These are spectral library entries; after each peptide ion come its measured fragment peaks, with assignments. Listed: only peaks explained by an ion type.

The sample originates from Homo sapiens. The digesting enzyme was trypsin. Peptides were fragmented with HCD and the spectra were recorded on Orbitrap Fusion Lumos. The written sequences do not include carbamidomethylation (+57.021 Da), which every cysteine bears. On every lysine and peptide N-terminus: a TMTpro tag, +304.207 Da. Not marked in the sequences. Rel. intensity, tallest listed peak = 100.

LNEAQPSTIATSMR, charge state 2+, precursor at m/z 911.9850
158.092 7 y1-NH3
175.118 37 y1
244.092 13 int. NE
268.128 23 int. PST-H2O
286.139 14 int. PST
289.132 9 y2-NH3
305.214 29 intact tag
306.159 8 y2
315.129 10 int. NEA
376.164 8 y3-NH3
390.303 27 a1
393.190 13 y3
399.223 9 int. PSTI
418.298 44 b1
470.260 10 int. PSTIA
494.238 11 y4
532.341 25 b2
565.275 20 y5
633.388 16 a3
661.383 46 b3
678.359 12 y6
704.425 8 a4
732.420 40 b4
779.406 10 y7
832.483 13 a5
860.478 73 b5
866.438 9 y8
903.465 8 precursor-NH3++
945.479 11 y9-H2O
946.464 17 y9-NH3
963.490 100 y9
1074.521 11 y10-NH3
1091.547 25 y10
1144.573 7 y11-H2O
1162.584 72 y11
1273.617 10 y12-H2O
1291.626 26 y12
1388.643 17 y13-NH3
1405.670 56 y13
Confidence in the match: 99%

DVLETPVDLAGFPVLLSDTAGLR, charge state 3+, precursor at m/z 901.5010
120.080 9 immonium F
169.133 13 int. PV-CO
175.118 10 y1
197.128 19 int. PV
305.213 4 intact tag
310.212 7 int. PVL
312.154 48 int. PVD
413.202 11 int. TPVD
416.259 4 y4
420.241 7 b1
425.238 4 int. PVDL
517.308 21 y5
519.308 14 b2
632.334 6 y6
632.393 20 b3
719.366 16 y7
761.434 36 b4
832.450 16 y8
844.472 21 b5-H2O
862.482 68 b5
945.533 20 y9
1044.600 8 y10
1058.599 7 b7
1141.653 100 y11
1173.629 25 b8
1286.721 3 b9
1288.720 9 y12
1345.742 38 y13
1357.751 3 b10
1414.770 4 b11
1416.779 11 y14
1529.869 4 y15
1644.893 3 y16
Confidence in the match: 99%